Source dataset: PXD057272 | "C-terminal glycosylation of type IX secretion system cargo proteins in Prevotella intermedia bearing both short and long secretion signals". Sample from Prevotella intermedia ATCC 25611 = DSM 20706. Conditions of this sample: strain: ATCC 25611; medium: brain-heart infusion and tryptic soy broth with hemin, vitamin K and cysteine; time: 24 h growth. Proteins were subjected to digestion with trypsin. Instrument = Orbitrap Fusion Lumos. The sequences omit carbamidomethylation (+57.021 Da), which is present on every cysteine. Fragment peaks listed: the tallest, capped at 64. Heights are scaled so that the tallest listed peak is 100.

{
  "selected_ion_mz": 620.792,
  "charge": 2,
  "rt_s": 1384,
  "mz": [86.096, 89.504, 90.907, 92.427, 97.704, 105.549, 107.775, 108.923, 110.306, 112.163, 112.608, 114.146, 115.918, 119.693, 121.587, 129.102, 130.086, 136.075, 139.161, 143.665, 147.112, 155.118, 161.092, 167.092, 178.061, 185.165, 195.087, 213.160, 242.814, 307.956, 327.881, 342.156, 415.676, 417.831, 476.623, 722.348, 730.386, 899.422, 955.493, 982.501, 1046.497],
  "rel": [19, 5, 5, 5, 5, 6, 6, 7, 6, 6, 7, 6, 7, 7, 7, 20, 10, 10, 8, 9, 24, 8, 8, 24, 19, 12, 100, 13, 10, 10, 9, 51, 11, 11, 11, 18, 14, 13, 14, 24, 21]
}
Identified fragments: L/I immonium = 86.096, y(1)-H2O = 129.102, y(1)-NH3 = 130.086, Y immonium = 136.075, y(1) = 147.112, a(2) = 167.092, b(2) = 195.087, b(3) = 342.156, y(6)-CH4SO = 722.348, y(7) = 899.422, y(8)-CH4SO = 982.501, y(8) = 1046.497
Proposed sequence: GHFLYM[+15.9949]NNTK (probable, 90%)
Molecular formula: C55H81N15O16S
Measured neutral mass: 1239.569 Da
Order not shown by the fragments: G1-H2, L4-T9